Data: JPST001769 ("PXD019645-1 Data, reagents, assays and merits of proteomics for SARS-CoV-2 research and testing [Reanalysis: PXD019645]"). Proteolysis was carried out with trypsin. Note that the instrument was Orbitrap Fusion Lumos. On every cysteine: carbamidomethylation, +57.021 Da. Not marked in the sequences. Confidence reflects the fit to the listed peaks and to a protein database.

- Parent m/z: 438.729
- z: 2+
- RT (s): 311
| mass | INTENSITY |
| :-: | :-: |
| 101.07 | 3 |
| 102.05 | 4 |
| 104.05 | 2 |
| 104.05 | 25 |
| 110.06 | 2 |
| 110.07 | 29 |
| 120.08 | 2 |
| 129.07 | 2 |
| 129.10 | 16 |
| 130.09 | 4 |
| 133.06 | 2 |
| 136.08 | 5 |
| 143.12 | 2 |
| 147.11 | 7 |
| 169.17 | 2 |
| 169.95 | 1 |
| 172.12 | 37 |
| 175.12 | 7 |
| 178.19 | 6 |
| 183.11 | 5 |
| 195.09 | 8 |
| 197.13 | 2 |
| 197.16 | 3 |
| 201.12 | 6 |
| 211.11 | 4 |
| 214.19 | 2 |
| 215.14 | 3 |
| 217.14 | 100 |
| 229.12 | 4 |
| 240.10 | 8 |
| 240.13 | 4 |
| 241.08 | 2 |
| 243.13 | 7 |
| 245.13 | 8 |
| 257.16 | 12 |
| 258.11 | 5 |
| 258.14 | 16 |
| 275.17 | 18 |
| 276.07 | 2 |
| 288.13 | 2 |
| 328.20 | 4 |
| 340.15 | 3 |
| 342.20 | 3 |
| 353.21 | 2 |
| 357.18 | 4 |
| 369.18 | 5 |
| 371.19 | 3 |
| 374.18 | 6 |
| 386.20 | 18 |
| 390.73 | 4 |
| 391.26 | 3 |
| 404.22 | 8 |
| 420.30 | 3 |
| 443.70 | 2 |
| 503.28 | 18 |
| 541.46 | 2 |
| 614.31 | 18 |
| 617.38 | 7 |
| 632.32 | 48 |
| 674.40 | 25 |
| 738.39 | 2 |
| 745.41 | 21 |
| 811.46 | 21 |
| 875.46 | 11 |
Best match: MIEVEQK - weak or MLEVEQK - weak
Leucine and isoleucine cannot be told apart here.
Ions assigned for the first candidate: 101.07 is imm. Q | 102.05 is imm. E | 104.05 is imm. M | 129.10 is y1-18 | 130.09 is y1-17 | 147.11 is y1 | 201.12 is int. EV-28 | 211.11 is int. EV-18 | 215.14 is int. IE-28 | 217.14 is a2 | 229.12 is int. EV | 240.10 is int. EQ-18 | 243.13 is int. IE | 245.13 is b2 | 257.16 is y2-18 | 258.11 is int. EQ | 258.14 is y2-17 | 275.17 is y2 | 342.20 is int. IEV | 357.18 is int. VEQ | 386.20 is y3-18 | 404.22 is y3 | 503.28 is y4 | 614.31 is y5-18 | 632.32 is y5 | 745.41 is y6